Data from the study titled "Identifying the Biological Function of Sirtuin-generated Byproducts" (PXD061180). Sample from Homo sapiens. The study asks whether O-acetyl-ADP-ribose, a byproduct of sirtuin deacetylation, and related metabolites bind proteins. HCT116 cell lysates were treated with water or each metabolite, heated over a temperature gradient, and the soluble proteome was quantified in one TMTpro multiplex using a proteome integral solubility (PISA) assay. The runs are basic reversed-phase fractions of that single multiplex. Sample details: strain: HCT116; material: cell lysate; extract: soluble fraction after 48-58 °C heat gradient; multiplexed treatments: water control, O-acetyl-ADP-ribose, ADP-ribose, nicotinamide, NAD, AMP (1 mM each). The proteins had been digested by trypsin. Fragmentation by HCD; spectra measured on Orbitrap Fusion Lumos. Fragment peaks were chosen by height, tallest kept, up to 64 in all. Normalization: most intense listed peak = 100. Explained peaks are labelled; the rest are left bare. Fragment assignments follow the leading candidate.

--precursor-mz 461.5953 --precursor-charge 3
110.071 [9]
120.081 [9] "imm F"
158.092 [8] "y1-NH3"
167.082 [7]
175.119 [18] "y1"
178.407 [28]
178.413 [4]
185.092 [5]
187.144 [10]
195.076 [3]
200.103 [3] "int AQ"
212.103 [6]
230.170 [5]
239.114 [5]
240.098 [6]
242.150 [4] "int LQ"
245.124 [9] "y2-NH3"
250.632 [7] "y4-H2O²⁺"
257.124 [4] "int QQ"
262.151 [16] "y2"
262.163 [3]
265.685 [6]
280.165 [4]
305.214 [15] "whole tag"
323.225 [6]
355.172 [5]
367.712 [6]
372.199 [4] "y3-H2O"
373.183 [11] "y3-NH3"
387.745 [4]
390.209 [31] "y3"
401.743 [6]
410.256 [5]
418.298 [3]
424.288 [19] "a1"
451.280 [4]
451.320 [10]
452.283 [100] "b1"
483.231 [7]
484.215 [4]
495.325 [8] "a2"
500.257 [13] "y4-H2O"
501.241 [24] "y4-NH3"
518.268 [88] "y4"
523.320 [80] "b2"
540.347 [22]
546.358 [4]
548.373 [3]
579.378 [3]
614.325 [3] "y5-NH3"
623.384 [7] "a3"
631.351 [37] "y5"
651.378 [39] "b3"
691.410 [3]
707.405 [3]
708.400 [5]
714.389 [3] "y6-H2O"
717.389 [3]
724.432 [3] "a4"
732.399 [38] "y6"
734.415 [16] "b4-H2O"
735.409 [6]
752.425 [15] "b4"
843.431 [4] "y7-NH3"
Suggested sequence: (tmtpro)-FAQTLQQSR
ID confidence: very high, 99%
Mods: a TMTpro tag on the N-terminus; Formula: C54[13C]7H100N16[15N]2O18; Calculated mass: 1381.7639 Da; Matched intensity: 75%; Bonds covered: 8 of 8; From protein: Transitional endoplasmic reticulum ATPase (VCP, P55072); Residues: 758-766